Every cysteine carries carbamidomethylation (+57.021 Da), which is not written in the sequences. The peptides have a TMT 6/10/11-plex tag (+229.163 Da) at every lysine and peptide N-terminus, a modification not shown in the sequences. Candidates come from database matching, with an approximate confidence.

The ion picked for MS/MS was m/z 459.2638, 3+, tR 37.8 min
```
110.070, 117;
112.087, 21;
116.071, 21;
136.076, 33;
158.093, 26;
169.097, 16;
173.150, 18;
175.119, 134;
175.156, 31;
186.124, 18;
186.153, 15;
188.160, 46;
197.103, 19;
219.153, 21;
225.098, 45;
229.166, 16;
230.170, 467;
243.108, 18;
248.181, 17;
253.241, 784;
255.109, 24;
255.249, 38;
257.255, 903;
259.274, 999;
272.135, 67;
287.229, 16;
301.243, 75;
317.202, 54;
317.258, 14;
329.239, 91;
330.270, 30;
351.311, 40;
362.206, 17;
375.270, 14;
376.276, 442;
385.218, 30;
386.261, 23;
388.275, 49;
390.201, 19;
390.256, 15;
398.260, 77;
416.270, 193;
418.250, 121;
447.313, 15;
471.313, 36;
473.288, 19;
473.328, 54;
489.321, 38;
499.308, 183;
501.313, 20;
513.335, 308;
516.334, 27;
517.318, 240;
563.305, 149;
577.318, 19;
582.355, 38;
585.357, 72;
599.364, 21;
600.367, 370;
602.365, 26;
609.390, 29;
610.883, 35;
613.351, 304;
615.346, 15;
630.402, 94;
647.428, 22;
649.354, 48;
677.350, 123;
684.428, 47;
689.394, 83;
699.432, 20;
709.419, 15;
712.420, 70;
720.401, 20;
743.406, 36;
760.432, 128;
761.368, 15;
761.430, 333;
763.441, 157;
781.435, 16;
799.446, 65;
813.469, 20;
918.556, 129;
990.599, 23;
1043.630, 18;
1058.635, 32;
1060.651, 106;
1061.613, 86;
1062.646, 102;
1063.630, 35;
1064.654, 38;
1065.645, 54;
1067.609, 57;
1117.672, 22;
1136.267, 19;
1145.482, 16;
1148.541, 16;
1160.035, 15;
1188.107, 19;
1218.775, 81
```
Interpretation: VSM(ox)NVSHK
Reliability: 0.99
PTMs: oxidation on M3; Theoretical neutral mass: 1374.7695 Da; Precursor error: +0.0 ppm; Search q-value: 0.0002; Source protein: Beta/gamma crystallin 'Greek key' domain-containing protein (MGAL_10B016810, A0A8B6BM26); Residues: 260-267; Species: Mytilus galloprovincialis; Observed mass: 1374.770 Da; Residues whose order the peaks leave open: none
Labelled peaks: {"imm H": 110.07, "whole tag": 230.17, "a1": 301.24, "b1": 329.24, "y1": 376.28, "a2": 388.28, "b2-18": 398.26, "b2": 416.27, "b3-64": 499.31, "y2": 513.34, "b3": 563.31, "y3-18": 582.36, "y3": 600.37, "b4-64": 613.35, "a4": 649.35, "b4": 677.35, "y4": 699.43, "b5-64": 712.42, "b6-64": 799.45, "y5": 813.47}

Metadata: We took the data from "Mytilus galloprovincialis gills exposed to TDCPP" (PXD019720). Source organism: Mytilus galloprovincialis. Recorded for this sample: run type: fraction series; material: gills; mixed conditions: control, solvent control (acetone) and TDCPP 10 µg/L at 7 and 28 days; extract: high pH reversed-phase peptide fraction; fraction: fraction 7. Digestion enzyme: trypsin. Data were collected on LTQ Orbitrap Elite.